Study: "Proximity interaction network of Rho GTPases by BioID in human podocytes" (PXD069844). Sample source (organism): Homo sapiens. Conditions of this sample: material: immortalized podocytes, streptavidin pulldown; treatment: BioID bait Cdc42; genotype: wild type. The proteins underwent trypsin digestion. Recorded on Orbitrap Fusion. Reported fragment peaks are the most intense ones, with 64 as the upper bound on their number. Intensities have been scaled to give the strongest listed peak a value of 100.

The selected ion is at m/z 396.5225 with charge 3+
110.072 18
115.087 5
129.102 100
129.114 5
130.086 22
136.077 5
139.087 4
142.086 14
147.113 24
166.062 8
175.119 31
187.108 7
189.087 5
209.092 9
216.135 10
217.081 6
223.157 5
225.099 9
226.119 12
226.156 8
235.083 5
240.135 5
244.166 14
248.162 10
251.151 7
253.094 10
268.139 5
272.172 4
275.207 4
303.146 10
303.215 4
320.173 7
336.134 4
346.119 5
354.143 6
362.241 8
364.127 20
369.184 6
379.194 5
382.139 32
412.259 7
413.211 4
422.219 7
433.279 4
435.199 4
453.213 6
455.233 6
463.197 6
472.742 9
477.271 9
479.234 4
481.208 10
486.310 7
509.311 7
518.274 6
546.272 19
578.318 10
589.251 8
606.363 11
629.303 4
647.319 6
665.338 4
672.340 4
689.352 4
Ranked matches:
#1 [Formyl]-HSEVETDSKK	85%
PTMs: formylation on the N-terminus; Calculated monoisotopic mass: 1186.5466 Da; Precursor neutral mass: 1186.546 Da; Stretches of unproven order: none
Fragment ions: 129.102 is y1-H2O, 382.139 is b3, 147.113 is y1, 130.086 is y1-NH3, 364.127 is b3-H2O, 110.072 is H immonium, 481.208 is b4, 578.318 is y5, 253.094 is b2, 225.099 is a2, 477.271 is y4, 166.062 is b1, 362.241 is y3, 354.143 is a3, 453.213 is a4, 463.197 is b4-H2O, 235.083 is b2-H2O, 275.207 is y2, 689.352 is y6-H2O